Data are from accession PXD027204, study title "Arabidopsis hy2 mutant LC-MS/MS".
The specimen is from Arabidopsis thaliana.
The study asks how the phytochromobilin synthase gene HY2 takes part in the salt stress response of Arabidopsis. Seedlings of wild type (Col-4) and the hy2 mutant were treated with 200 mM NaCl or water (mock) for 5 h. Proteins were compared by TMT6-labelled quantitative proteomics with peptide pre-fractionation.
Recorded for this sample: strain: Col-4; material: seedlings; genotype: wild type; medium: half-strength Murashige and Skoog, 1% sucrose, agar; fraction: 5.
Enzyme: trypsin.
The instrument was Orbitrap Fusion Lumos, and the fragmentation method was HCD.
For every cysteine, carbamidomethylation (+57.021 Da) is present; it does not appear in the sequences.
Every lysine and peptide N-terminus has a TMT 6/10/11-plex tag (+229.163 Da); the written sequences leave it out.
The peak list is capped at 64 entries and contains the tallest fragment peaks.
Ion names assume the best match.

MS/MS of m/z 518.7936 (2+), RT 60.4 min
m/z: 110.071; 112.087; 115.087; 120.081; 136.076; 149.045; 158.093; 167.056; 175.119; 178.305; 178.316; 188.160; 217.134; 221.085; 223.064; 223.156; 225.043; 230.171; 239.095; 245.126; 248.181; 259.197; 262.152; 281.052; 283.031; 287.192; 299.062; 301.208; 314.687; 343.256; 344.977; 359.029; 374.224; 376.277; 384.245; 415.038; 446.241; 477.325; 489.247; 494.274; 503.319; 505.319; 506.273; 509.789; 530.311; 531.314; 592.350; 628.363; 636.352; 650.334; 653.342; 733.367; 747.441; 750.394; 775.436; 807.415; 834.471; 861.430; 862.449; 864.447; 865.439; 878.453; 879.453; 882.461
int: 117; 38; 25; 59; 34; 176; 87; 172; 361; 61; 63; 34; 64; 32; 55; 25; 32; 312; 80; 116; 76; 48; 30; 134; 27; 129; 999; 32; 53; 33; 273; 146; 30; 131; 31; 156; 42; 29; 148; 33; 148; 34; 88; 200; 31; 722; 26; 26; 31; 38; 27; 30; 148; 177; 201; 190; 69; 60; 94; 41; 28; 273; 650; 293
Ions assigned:
| m/z | ion |
|---|---|
| 175.119 | y1 +R |
| 262.152 | y2 +S |
| 506.273 | y4 +PF |
| 653.342 | y5 +F |
| 750.394 | y6 +P |
| 287.192 | b1 +G |
| 384.245 | b2 +P |
| 531.314 | b3 +F |
| 628.363 | b4 +P |
| 775.436 | b5 +F |
| 158.093 | y1-NH3 |
| 245.126 | y2-NH3 |
| 489.247 | y4-NH3 |
| 733.367 | y6-NH3 |
| 259.197 | a1 |
| 503.319 | a3 |
| 747.441 | a5 |
| 509.789 | precursor-H2O++ |
| 112.087 | immonium R-NH3 |
| 120.081 | immonium F |
| 230.171 | whole tag |
Likeliest peptide: GPFPFSR
Reliability: 99%
Could also be: none close
Mods: only the fixed ones; Mass error: +2.1 ppm; Matched intensity: 38%; Bonds covered: 6 of 6; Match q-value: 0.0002; Precursor neutral mass: 1035.573 Da